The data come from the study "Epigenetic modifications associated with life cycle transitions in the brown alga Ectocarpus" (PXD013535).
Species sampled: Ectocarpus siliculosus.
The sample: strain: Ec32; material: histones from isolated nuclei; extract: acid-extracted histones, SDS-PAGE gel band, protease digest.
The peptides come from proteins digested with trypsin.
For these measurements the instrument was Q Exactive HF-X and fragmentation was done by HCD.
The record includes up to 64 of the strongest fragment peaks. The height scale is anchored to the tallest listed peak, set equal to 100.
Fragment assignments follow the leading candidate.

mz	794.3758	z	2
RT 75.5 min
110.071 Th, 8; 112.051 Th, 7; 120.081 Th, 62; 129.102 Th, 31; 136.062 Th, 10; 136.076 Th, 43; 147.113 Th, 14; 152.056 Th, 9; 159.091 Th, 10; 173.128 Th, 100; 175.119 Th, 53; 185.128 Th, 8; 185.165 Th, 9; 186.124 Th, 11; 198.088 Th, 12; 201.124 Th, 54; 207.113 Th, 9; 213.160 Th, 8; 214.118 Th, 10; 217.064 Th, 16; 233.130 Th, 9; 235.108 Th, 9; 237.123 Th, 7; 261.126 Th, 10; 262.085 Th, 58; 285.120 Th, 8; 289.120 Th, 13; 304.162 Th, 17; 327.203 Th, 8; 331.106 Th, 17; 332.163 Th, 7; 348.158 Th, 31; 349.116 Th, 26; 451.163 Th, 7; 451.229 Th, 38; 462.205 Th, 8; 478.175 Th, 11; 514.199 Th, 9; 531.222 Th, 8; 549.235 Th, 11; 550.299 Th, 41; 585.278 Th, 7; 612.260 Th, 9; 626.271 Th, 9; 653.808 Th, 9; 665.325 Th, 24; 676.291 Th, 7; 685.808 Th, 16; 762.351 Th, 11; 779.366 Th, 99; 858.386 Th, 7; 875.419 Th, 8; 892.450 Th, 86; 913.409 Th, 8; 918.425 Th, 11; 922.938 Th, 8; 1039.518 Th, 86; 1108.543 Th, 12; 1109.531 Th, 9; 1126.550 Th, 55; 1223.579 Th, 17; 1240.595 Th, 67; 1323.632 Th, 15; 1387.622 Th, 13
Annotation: {"175.119": "y1 +R", "304.162": "y2 +E", "451.229": "y3 +F", "550.299": "y4 +V", "665.325": "y5 +D", "779.366": "y6 +N", "892.450": "y7 +I", "1039.518": "y8 +F", "1126.550": "y9 +S", "1240.595": "y10 +N", "1387.622": "y11 +M[Oxidation]", "201.124": "b2 +SI", "348.158": "b3 +M[Oxidation]", "462.205": "b4 +N", "549.235": "b5 +S", "875.419": "y7-NH3", "1108.543": "y9-H2O", "1109.531": "y9-NH3", "1223.579": "y10-NH3", "1323.632": "y11-CH4SO", "685.808": "y11-NH3²⁺", "531.222": "b5-H2O", "173.128": "a2", "207.113": "int. SF-CO", "233.130": "int. IM[Oxidation]-CO", "235.108": "int. SF", "261.126": "int. IM[Oxidation]", "262.085": "int. M[Oxidation]N", "331.106": "int. M[Oxidation]NS-H2O", "349.116": "int. M[Oxidation]NS", "120.081": "imm F"}
Candidates, best first:
#1 SIM[Oxidation]NSFINDVFER - 99%
Calculated mass: 1586.7399 Da
Mass error: -1.8 ppm
Intensity explained: 75%
Cleavages seen: 11 of 12
Protein match: Histone H2B (Esi_0037_0094, D7FWI8)
Location: 52-64
Protein's organism: Ectocarpus siliculosus
Precursor neutral mass: 1586.737 Da
Order not shown by the fragments: S1-I2